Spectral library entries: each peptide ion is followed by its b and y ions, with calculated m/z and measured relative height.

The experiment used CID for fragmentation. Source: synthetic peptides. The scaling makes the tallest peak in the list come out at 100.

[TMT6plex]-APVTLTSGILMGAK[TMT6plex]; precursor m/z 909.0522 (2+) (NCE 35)
301.207;33 = b1
376.276;26 = y1
398.260;4 = b2
447.313;11 = y2
497.328;16 = b3
503.302;2 = y8++
504.334;53 = y3
598.376;25 = b4
635.375;52 = y4
710.426;3 = y12++
711.460;31 = b5
748.459;63 = y5
758.952;7 = y13++
812.508;24 = b6
861.543;14 = y6
899.540;21 = b7
918.564;27 = y7
956.561;20 = b8
1005.596;45 = y8
1069.646;36 = b9
1106.644;65 = y9
1182.729;32 = b10
1219.728;25 = y10
1313.770;21 = b11
1320.776;29 = y11
1370.792;9 = b12
1419.844;4 = y12
1441.829;11 = b13
1516.897;100 = y13

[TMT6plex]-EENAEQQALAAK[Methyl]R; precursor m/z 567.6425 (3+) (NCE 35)
175.119;10 = y1
194.637;2 = y3++
230.156;18 = y4++
286.698;7 = y5++
317.230;11 = y2
322.216;8 = y6++
359.213;24 = b1
386.245;6 = y7++
388.267;20 = y3
450.275;15 = y8++
459.304;39 = y4
488.255;35 = b2
514.796;20 = y9++
550.315;100 = y10++
572.388;15 = y5
602.298;23 = b3
607.336;14 = y11++
643.425;43 = y6
671.857;26 = y12++
673.335;49 = b4
763.904;19 = b12++
771.484;49 = y7
802.378;45 = b5
899.542;12 = y8
930.437;13 = b6
1028.585;1 = y9
1058.495;3 = b7
1099.622;1 = y10
1129.532;4 = b8
1242.616;2 = b9
1313.653;2 = b10
1384.691;2 = b11

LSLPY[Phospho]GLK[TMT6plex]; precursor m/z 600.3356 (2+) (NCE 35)
376.276;3 = y1
443.735;100 = y5++
500.278;13 = y6++
546.381;1 = y3
824.395;1 = b7
886.464;6 = y5

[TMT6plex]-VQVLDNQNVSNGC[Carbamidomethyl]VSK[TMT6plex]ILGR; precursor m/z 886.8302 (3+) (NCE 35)
329.239;11 = b1
457.297;22 = b2
458.309;11 = y4
501.337;11 = y7++
556.366;22 = b3
609.863;22 = y9++
666.885;11 = y10++
669.450;28 = b4
710.401;17 = y11++
759.935;11 = y12++
784.477;78 = b5
815.566;11 = y5
816.956;17 = y13++
898.520;11 = b6
902.598;11 = y6
938.007;100 = y15++
995.521;17 = y16++
1001.667;6 = y7
1026.578;11 = b7
1052.062;28 = y17++
1101.091;6 = b16++
1101.597;22 = y18++
1140.621;17 = b8
1157.633;22 = b17++
1165.626;28 = y19++
1214.175;17 = b18++
1218.719;22 = y9
1239.689;11 = b9
1242.686;39 = b19++
1332.762;17 = y10
1419.794;17 = y11

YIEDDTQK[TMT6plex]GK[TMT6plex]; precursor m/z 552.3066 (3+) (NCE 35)
277.155;7 = b2
376.276;3 = y1
395.781;16 = y3++
406.197;3 = b3
433.297;21 = y2
459.810;7 = y4++
510.334;12 = y5++
521.224;9 = b4
567.848;6 = y6++
611.811;17 = b8++
625.361;24 = y7++
636.251;3 = b5
640.322;2 = b9++
689.883;100 = y8++
737.299;2 = b6
746.425;3 = y9++
865.357;2 = b7

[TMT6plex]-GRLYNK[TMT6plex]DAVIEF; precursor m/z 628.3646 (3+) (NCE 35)
278.692;4 = b3++
417.245;4 = b5++
578.318;12 = y5
595.874;24 = b6++
653.388;72 = b7++
688.906;24 = b8++
738.440;100 = b9++
794.982;76 = b10++
859.504;64 = b11++

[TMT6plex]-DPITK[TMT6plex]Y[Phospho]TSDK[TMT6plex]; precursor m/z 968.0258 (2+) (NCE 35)
345.197;9 = b1
376.276;13 = y1
491.303;1 = y2
555.334;3 = b3
578.335;1 = y3
679.382;2 = y4
690.862;2 = y7++
747.404;12 = y8++
780.392;5 = b9++
795.931;100 = y9++
922.412;3 = y5
1013.640;2 = b5
1380.718;3 = y7
1493.802;1 = y8
1559.776;12 = b9
1590.854;14 = y9

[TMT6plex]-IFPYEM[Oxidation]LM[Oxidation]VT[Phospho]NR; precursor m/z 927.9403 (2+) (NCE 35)
343.254;2 = b1
490.323;3 = b2
879.481;100 = b5
1365.558;1 = y10

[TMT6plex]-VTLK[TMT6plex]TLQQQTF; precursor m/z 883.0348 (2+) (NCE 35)
329.239;6 = b1
430.286;5 = b2
501.342;5 = b5++
523.251;2 = y4
543.370;8 = b3
557.884;8 = b6++
621.913;28 = b7++
651.310;1 = y5
685.942;49 = b8++
718.919;4 = y10++
749.971;89 = b9++
764.394;6 = y6
800.495;100 = b10++
865.441;15 = y7
900.628;15 = b4
1001.676;8 = b5
1114.760;18 = b6
1222.699;10 = y8
1242.819;25 = b7
1335.783;5 = y9
1370.877;9 = b8
1436.831;15 = y10
1498.936;1 = b9

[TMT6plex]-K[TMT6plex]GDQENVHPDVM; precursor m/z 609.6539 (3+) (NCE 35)
249.127;2 = y2
380.242;20 = b3++
444.271;1 = b4++
461.206;19 = y4
508.792;3 = b5++
565.814;16 = b6++
598.265;1 = y5
615.348;23 = b7++
683.878;100 = b8++
759.477;2 = b3
789.917;2 = b10++
1068.478;1 = y9
1229.689;3 = b7

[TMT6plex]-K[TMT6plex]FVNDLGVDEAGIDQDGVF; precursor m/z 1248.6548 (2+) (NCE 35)
565.262;2 = y5
587.428;8 = b1
680.289;2 = y6
723.922;26 = b9++
734.497;5 = b2
788.443;13 = b10++
823.961;15 = b11++
833.565;9 = b3
850.394;2 = y8
852.472;32 = b12++
909.014;13 = b13++
921.431;2 = y9
947.608;10 = b4
966.528;63 = b14++
1030.557;9 = b15++
1050.474;4 = y10
1062.635;63 = b5
1088.070;100 = b16++
1116.581;39 = b17++
1165.501;2 = y11
1166.115;62 = b18++
1175.719;18 = b6
1232.740;4 = b7
1321.591;2 = y13
1331.809;20 = b8
1434.675;8 = y14
1446.836;38 = b9
1575.878;11 = b10
1646.915;14 = b11
1703.937;4 = b12
1817.021;8 = b13
1932.048;5 = b14

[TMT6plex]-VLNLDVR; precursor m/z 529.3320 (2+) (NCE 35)
175.119;4 = y1
274.187;77 = y2
329.239;2 = b1
442.323;1 = b2
556.366;1 = b3
669.450;1 = b4
729.425;2 = y6
784.477;100 = b5
883.545;2 = b6

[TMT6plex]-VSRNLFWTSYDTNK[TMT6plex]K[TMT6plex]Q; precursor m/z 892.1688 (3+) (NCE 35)
329.239;4 = b1
416.271;3 = b2
431.300;3 = y3++
473.787;4 = b6++
488.321;4 = y4++
504.334;10 = y2
538.845;100 = y5++
566.827;6 = b7++
572.372;4 = b3
596.359;10 = y6++
617.351;6 = b8++
660.867;10 = b9++
677.890;7 = y7++
686.415;4 = b4
721.406;13 = y8++
742.398;4 = b10++
771.930;26 = y9++
799.912;67 = b11++
850.436;11 = b12++
861.592;26 = y3
864.970;10 = y10++
907.457;4 = b13++
938.504;7 = y11++
946.567;9 = b6
975.635;6 = y4
995.046;1 = y12++
1052.067;14 = y13++
1076.683;26 = y5
1086.086;19 = b14++
1130.118;3 = y14++
1132.646;6 = b7
1173.634;10 = y15++
1191.710;9 = y6
1233.694;9 = b8
1264.715;4 = b15++
1320.726;4 = b9
1354.773;3 = y7
1441.805;6 = y8
1483.790;3 = b10
1542.853;3 = y9
1598.816;37 = b11
1813.907;1 = b13